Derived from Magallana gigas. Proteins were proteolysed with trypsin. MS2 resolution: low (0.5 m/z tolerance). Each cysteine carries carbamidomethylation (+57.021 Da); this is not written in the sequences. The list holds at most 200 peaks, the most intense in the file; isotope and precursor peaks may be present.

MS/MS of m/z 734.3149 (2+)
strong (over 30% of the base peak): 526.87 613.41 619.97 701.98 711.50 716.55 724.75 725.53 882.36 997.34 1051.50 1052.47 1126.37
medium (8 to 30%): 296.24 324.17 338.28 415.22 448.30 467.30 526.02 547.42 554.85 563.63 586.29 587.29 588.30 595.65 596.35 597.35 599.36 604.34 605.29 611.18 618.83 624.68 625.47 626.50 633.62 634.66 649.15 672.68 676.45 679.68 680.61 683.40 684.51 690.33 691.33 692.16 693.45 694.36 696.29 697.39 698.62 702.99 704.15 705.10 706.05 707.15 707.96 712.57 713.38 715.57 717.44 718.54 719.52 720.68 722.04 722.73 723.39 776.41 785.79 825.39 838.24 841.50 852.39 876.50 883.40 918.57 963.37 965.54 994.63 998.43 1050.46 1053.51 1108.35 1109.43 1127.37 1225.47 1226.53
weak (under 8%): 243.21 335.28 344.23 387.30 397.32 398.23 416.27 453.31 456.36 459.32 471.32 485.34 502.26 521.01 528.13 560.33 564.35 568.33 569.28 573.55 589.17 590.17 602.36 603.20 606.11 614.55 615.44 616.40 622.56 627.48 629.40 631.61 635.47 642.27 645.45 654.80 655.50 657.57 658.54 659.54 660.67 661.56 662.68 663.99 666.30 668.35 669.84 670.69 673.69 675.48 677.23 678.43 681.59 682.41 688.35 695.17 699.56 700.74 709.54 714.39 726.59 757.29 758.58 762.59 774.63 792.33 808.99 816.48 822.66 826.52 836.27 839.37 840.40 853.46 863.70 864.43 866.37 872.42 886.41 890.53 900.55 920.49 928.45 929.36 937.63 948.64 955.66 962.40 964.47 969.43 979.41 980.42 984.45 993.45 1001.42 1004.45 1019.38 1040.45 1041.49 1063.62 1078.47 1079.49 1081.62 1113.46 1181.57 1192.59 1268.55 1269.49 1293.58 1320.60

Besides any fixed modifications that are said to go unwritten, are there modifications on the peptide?
Modifications to report: none.

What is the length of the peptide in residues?
A total of 12 residues.

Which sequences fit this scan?
ELVEDGNDEEYR - near certain

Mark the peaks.
338.28 -> y2 | 467.30 -> y3 | 596.35 -> y4 | 711.50 -> y5 | 825.39 -> y6 | 882.36 -> y7 | 997.34 -> y8 | 1126.37 -> y9 | 1225.47 -> y10 | 613.41 -> y10++ | 243.21 -> b2 | 471.32 -> b4 | 586.29 -> b5 | 757.29 -> b7 | 872.42 -> b8 | 1001.42 -> b9 | 1293.58 -> b11 | 979.41 -> y8-H2O | 1320.60 -> y11-H2O | 324.17 -> b3-H2O | 453.31 -> b4-H2O | 568.33 -> b5-H2O | 1113.46 -> b10-NH3 | 725.53 -> p-H2O++ | 597.35 -> y4 isotope | 826.52 -> y6 isotope | 883.40 -> y7 isotope | 998.43 -> y8 isotope | 1127.37 -> y9 isotope | 1226.53 -> y10 isotope

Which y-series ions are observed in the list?
y2, y3, y4, y5, y6, y7, y8, y9 and y10.

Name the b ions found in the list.
b2, b4, b5, b7, b8, b9 and b11.

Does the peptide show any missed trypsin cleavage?
Count: 0.

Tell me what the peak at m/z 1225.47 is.
Identity of m/z 1225.47: y10 - the last 10 residues (VEDGNDEEYR), charge 1+.